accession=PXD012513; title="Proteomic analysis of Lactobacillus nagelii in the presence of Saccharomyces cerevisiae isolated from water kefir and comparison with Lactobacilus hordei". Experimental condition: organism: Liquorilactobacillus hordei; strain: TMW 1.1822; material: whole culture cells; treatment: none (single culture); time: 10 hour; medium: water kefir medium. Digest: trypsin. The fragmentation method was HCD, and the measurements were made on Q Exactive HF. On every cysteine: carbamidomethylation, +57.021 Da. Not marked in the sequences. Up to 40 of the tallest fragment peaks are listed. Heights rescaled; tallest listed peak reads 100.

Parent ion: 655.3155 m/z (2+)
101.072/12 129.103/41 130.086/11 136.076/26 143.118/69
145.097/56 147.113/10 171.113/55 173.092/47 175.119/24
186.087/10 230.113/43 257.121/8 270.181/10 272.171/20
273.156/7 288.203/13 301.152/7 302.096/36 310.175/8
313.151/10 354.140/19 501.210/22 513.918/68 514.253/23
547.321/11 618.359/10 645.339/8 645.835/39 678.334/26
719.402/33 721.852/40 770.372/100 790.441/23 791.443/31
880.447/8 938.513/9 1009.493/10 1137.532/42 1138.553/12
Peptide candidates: {"TAGAENVEDLYK": "near certain, 99%"}
Chemical formula: C56H88N14O22
Monoisotopic mass: 1308.6198 Da
Backbone bonds with an ion: 6 of 11
From protein: Small ribosomal subunit protein bS20 (rpsT, A0A3Q8CT14)
Residues: 40-51
Residues whose order the peaks leave open: T1-A2, N6-L10
Peaks accounted for:
147.11,y1
310.18,y2
880.45,y7
1009.49,y8
1137.53,y10
173.09,b2
230.11,b3
301.15,b4
129.10,y1-H2O
130.09,y1-NH3
145.10,a2
273.16,a4
136.08,imm(Y)